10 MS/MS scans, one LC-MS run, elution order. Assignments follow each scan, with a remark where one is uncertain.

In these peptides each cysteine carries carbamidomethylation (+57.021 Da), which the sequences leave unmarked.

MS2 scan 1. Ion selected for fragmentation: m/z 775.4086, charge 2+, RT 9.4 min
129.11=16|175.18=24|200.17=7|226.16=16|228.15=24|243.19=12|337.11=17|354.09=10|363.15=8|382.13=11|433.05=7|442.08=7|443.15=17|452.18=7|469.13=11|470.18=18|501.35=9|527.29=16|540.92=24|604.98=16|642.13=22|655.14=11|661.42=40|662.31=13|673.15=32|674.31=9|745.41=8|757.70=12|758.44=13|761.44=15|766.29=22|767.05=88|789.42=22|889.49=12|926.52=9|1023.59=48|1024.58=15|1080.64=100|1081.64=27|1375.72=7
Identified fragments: 175.18 [y1]; 200.17 [a2]; 228.15 [b2]; 452.18 [b4-H2O]; 470.18 [b4]; 501.35 [y5]; 527.29 [b5]; 540.92 [y10++]; 604.98 [y11++]; 661.42 [y6]; 662.31 [y6 isotope]; 761.44 [b7]; 766.29 [p-H2O++]; 789.42 [y7]; 889.49 [b8]; 926.52 [y8]; 1023.59 [y9]; 1024.58 [y9 isotope]; 1080.64 [y10]; 1081.64 [y10 isotope]; 1375.72 [b13]
Proposed sequence: (+27.99)-AQNKGPHKCGGVLR
Reliability: probable, 85%
Precursor error: +5.4 ppm; Order not fixed by the main ion series: A1-Q2, G10-L13

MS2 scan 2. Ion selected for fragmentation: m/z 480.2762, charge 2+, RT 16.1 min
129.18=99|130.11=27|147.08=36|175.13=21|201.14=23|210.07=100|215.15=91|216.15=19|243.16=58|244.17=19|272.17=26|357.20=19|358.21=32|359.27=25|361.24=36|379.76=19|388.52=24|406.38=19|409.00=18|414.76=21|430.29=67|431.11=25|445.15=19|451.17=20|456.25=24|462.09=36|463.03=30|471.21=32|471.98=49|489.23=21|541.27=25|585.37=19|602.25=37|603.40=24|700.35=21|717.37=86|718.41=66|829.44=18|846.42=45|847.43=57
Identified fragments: 147.08 [y1]; 215.15 [a2]; 243.16 [b2]; 358.21 [b3]; 361.24 [y3]; 414.76 [y7-H2O++]; 489.23 [y4]; 585.37 [y5-NH3]; 602.25 [y5]; 700.35 [y6-NH3]; 717.37 [y6]; 829.44 [y7-NH3]; 846.42 [y7]
Proposed sequence: LEDLKVDK
Reliability: confident, 99%
Precursor error: +4.5 ppm; Species: Sus scrofa; Order not fixed by the main ion series: V6-D7

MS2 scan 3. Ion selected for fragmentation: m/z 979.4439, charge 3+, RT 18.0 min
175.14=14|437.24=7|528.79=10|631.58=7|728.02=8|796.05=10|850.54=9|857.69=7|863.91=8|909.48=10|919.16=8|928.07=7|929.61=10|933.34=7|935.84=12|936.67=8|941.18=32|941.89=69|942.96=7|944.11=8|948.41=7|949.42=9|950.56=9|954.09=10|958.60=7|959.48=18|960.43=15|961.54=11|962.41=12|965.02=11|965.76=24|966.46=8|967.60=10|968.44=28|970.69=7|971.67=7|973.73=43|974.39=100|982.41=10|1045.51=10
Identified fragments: 175.14 [y1]; 528.79 [b9++]; 631.58 [b18+++]; 909.48 [b8-H2O]; 941.18 [y17++]; 958.60 [y7]; 973.73 [p-H2O+++]; 1045.51 [y8]
Proposed sequence: DNCRRPGAELGPEGSTGHSYNQYSQR
Reliability: possible, 60%

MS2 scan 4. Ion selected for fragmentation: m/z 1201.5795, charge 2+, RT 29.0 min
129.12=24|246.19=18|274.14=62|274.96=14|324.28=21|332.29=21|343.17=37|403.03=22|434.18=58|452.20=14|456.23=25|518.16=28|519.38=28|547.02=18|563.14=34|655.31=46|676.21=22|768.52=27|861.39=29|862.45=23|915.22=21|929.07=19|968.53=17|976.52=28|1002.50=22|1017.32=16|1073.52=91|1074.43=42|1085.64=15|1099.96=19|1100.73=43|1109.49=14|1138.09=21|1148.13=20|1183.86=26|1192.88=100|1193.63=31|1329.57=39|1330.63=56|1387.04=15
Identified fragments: 129.12 [y1-H2O]; 246.19 [a2]; 274.14 [b2]; 332.29 [y3]; 434.18 [b3]; 518.16 [y5]; 655.31 [y6]; 676.21 [b5]; 768.52 [y7]; 861.39 [b7]; 1073.52 [b9]; 1074.43 [b9 isotope]; 1099.96 [b19++]; 1109.49 [y10]; 1192.88 [p-H2O++]; 1329.57 [y12]
Proposed sequence: LCCLEKGPN(+0.98)GYGFHLHGEKGK
Reliability: confident, 98%
Precursor error: +5.7 ppm; Order not fixed by the main ion series: L1-C2, L4-E5, K6-G7, P8-N9, G10-Y11, G12-H14, G17-E18, G20-K21

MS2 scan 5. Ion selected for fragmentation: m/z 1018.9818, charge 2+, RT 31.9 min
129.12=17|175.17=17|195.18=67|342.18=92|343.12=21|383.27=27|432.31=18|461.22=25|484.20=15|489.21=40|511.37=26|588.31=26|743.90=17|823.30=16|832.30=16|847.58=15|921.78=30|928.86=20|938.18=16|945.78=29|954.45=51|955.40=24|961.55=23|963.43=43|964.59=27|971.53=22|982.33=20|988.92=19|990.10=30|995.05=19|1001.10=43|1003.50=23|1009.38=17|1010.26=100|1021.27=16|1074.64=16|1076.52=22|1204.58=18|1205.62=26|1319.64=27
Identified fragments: 175.17 [y1]; 195.18 [b2]; 342.18 [b3]; 383.27 [y3]; 461.22 [a4]; 489.21 [b4]; 511.37 [y4]; 588.31 [b5]; 832.30 [b7]; 921.78 [y14++]; 963.43 [y7]; 964.59 [y7 isotope]; 990.10 [y15++]; 1009.38 [p-H2O++]; 1076.52 [y8]; 1204.58 [y9]; 1319.64 [y10]
Proposed sequence: GHFFVEDQIYCEKHAR selected as M+1
Reliability: confident, 99%
Order not fixed by the main ion series: Y10-E12, H14-A15

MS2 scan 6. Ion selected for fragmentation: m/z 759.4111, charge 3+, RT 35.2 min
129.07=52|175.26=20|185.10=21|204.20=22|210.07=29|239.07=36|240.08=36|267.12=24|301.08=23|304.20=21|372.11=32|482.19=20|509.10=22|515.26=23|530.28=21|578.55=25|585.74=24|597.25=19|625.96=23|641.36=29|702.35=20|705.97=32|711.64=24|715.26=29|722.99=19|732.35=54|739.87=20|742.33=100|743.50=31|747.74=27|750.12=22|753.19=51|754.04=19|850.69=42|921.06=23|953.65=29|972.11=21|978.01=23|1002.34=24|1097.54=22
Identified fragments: 129.07 [b2++]; 175.26 [y1]; 239.07 [b2-H2O]; 240.08 [b2-NH3]; 530.28 [y4]; 742.33 [y6]; 743.50 [y6 isotope]; 753.19 [p-H2O+++]
Proposed sequence: QKNLCTWTILM(+15.99)KPDQKVR selected as M+1
Reliability: likely, 65%

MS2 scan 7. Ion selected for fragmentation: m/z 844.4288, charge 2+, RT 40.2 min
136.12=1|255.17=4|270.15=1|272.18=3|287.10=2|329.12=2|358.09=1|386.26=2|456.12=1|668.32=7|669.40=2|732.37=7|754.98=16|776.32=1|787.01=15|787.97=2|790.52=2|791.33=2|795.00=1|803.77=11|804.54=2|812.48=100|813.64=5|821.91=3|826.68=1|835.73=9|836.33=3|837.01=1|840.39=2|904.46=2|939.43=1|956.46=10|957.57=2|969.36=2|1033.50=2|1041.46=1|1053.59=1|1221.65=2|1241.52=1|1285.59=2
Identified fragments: 255.17 [y2-NH3]; 272.18 [y2]; 732.37 [y6]; 787.01 [y14++]; 835.73 [p-H2O++]; 956.46 [b9]; 957.57 [b9 isotope]
Proposed sequence: N(+0.98)GNVLREGDLVTM(+15.99)PR
Reliability: confident, 98%
Precursor error: +4.2 ppm; Order not fixed by the main ion series: G2-D9, L10-M13, P14-R15

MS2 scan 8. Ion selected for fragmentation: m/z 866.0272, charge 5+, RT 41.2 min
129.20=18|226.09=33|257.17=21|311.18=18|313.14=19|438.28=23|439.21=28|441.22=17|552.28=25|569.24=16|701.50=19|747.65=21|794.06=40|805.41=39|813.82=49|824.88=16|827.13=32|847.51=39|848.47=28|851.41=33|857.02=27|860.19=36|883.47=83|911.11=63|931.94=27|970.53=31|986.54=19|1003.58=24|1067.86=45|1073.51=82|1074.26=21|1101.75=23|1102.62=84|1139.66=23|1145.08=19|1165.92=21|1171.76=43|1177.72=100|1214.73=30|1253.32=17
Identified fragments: 311.18 [b3-NH3]; 438.28 [b4-H2O]; 439.21 [b4-NH3]; 552.28 [b5-NH3]; 569.24 [b5]; 701.50 [y10++]; 794.06 [y12++]; 851.41 [y13++]; 860.19 [y6 or y20+++]; 931.94 [y22+++]; 970.53 [y23+++]; 1003.58 [b9-H2O or y24+++]; 1073.51 [y26+++]; 1101.75 [y8]; 1102.62 [y27+++]; 1145.08 [y28+++]; 1177.72 [y29+++ or a11]; 1253.32 [y31+++]
Proposed sequence: QAQQIVQPQSPLVDSQRKPGCYDN(+0.98)GKHYQINQQWER selected as M+1
Reliability: probable, 85%
Order not fixed by the main ion series: Q1-I5, V6-P8, P11-V13, S15-D23, G25-K26, H27-Y28, Q29-R36

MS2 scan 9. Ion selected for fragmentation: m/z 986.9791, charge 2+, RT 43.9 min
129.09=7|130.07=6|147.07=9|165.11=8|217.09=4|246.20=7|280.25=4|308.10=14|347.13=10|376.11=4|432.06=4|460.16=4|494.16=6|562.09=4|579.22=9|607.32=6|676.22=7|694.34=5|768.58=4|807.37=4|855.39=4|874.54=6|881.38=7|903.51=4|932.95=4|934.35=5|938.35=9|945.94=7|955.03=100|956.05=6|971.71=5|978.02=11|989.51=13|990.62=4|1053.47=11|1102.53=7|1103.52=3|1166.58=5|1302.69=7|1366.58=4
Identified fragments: 129.09 [y1-H2O]; 147.07 [y1]; 246.20 [y2]; 308.10 [b2]; 347.13 [y3]; 579.22 [a5]; 607.32 [b5]; 676.22 [b6-H2O]; 694.34 [b6]; 807.37 [b7]; 938.35 [y9]; 978.02 [p-H2O++]; 1053.47 [y10]; 1166.58 [y11]; 1366.58 [y13]
Proposed sequence: FCEGLSILN(+0.98)RGSSGM(+15.99)TVK
Reliability: probable, 95%
Precursor error: +2.2 ppm; Order not fixed by the main ion series: F1-C2, E3-L5, R10-M15

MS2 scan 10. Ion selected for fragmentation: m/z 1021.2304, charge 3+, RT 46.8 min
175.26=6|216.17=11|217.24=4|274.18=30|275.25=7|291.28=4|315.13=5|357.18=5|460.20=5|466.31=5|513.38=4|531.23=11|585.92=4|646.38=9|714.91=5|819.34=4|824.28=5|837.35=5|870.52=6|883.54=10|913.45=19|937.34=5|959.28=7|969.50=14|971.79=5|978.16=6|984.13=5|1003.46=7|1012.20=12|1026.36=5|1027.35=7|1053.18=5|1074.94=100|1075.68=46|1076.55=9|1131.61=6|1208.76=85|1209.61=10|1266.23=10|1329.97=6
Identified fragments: 175.26 [y1]; 274.18 [y2]; 460.20 [b4]; 513.38 [b5-H2O]; 531.23 [b5]; 646.38 [b6]; 913.45 [b9]; 969.50 [y19-NH3++ or y19-H2O++]; 978.16 [y19++]; 1074.94 [y21++]; 1131.61 [y22++]; 1208.76 [y24++]; 1266.23 [y25++]
Proposed sequence: MISKADPGIPPPPRAPAPVPPGTVTQ(+0.98)VDVR
Reliability: possible, 60%
Could also be: MISKADPGIPPPPRAPAPVPPGTVTQVDVR selected as M+1 (unlikely, 5%)
Deamidation and a 13C precursor both add about 1 Da.

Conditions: The sample was taken from Sus scrofa domesticus. Extracellular vesicles isolated by differential ultracentrifugation and 0.22 µm filtration; lysed in 8 M urea, trypsin digested; nano-LC C18 75 min gradient on UltiMate 3000 coupled to Orbitrap Fusion Lumos, positive mode, data-dependent acquisition. Experimental condition: strain: Duroc; material: seminal plasma extracellular vesicles; method: nano-LC C18, Orbitrap Fusion Lumos, positive mode, data-dependent acquisition. Cleavage enzyme: trypsin. Fragmented by HCD. The fragment scans are low resolution (about ±0.5 m/z).